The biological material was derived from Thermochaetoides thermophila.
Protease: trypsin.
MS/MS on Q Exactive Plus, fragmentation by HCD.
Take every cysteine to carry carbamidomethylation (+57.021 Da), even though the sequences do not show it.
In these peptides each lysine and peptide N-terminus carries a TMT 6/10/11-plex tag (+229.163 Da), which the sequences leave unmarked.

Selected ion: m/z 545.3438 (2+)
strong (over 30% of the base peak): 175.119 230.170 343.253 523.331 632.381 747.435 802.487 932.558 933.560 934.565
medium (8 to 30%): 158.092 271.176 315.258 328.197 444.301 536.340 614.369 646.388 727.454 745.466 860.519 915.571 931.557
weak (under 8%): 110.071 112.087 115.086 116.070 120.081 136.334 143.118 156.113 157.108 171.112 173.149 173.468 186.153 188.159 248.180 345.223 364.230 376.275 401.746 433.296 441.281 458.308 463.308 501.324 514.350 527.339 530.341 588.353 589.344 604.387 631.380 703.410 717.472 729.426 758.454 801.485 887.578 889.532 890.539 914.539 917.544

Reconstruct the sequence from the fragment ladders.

The precursor is at m/z 545.3438, its charge is 2+, and its neutral mass is 1088.673 Da.

From a start of water plus a proton (19.018), the y ions read from the C-terminal end:
y1 175.119: +156.101 = R
y3 345.223: +170.104 = perhaps A + V, or G + L/I (order unknown)
y4 458.308: +113.085 = L/I
y6 646.388: +188.080 = perhaps G + M, or S + T (order unknown)
y7 747.435: +101.047 = T
Subtract the last y ion from the whole peptide (MH+): 342.25 = L/I with the terminal +229.16

In the b series, reading runs from the N-terminus and begins at a proton (1.007):
b1 343.253: +342.246 = L/I with the terminal +229.16
b2 444.301: +101.048 = T
b4 632.381: +188.080 = perhaps G + M, or S + T (order unknown)
b5 745.466: +113.085 = L/I
b6 802.487: +57.021 = G
b7 915.571: +113.084 = L/I
MH+ minus water minus the last b ion: 156.10 = R

Sequence with mass gaps: LT{188.080}LGLR. L = Leu or Ile.

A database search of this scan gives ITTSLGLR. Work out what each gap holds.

188.080 Da is TS, whose residues add up to 188.080.
The peptide's calculated mass is 1088.676 Da.

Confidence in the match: confident
Matched peaks: 175.119: y1 | 345.223: y3 | 458.308: y4 | 646.388: y6 | 747.435: y7 | 343.253: b1 | 444.301: b2 | 632.381: b4 | 745.466: b5 | 802.487: b6 | 915.571: b7 | 157.108: y1-H2O | 158.092: y1-NH3 | 271.176: y2-NH3 | 328.197: y3-NH3 | 441.281: y4-NH3 | 729.426: y7-H2O | 527.339: b3-H2O | 614.369: b4-H2O | 727.454: b5-H2O | 315.258: a1 | 604.387: a4 | 717.472: a5 | 887.578: a7 | 536.340: precursor-H2O²⁺ | 143.118: internal LG-CO | 171.112: internal LG | 112.087: imm R-NH3 | 230.170: cleaved tag